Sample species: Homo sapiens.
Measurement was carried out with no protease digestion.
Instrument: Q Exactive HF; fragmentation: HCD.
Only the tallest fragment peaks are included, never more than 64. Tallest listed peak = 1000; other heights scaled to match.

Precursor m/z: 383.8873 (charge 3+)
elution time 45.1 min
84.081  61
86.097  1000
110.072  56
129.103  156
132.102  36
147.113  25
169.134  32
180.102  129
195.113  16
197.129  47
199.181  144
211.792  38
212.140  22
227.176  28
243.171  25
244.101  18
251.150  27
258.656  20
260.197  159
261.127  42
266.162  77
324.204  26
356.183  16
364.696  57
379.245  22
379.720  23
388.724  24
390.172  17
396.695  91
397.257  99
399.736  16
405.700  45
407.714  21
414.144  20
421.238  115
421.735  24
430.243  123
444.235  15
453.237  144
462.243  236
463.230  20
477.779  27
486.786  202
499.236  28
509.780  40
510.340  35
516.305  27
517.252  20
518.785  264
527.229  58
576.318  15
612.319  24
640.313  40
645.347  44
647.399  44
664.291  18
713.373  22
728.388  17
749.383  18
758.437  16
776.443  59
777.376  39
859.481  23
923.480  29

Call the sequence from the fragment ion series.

In neutral form, the 3+ precursor at m/z 383.8873 has a mass of 1148.640 Da.

y ladder, read from the C-terminal end, beginning with water plus a proton (19.018):
y1 132.102: +113.084 = L/I
y2 260.197: +128.095 = K
y3 397.257: +137.060 = H
y4 510.340: +113.083 = L/I
y5 647.399: +137.059 = H
y6 776.443: +129.044 = E
y7 923.480: +147.037 = M(+15.99)
Remaining mass between the last y ion and MH+: 226.17 = tentatively L/I + L/I

The b series goes from the N-terminus, and its starting value is a proton (1.007):
b2 227.176: +226.169 = tentatively L/I + L/I
b? 640.313: +413.137 = a gap of unknown composition

Combined: [226.169 Da]M[Oxidation]EHLHKL. These steps give only the mass of each gap. Read L as L or I.

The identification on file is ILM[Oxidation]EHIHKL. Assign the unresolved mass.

226.169 Da is IL, whose residues add up to 226.168.
Calculated mass 1148.638 Da; observed 1148.640 Da.

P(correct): 99%
What each peak is:
* 84.081 = immonium K-NH3
* 86.097 = immonium L/I
* 110.072 = immonium H
* 132.102 = y1
* 199.181 = a2
* 227.176 = b2
* 243.171 = y2-NH3
* 251.150 = internal-HI
* 260.197 = y2
* 261.127 = internal-LM[Oxidation]
* 266.162 = internal-HK
* 324.204 = y5^2
* 379.245 = y3-H2O
* 379.720 = y6-H2O^2
* 388.724 = y6^2
* 390.172 = internal-LM[Oxidation]E
* 397.257 = y3
* 414.144 = internal-M[Oxidation]EH
* 430.243 = y7-CH4SO^2
* 453.237 = y7-H2O^2
* 462.243 = y7^2
* 486.786 = y8-CH4SO^2
* 509.780 = b8^2
* 510.340 = y4
* 516.305 = internal-HIHK
* 517.252 = internal-EHIH
* 518.785 = y8^2
* 527.229 = internal-LM[Oxidation]EH
* 576.318 = b5-CH4SO
* 612.319 = a5
* 640.313 = b5
* 647.399 = y5
* 758.437 = y6-H2O
* 776.443 = y6
* 859.481 = y7-CH4SO
* 923.480 = y7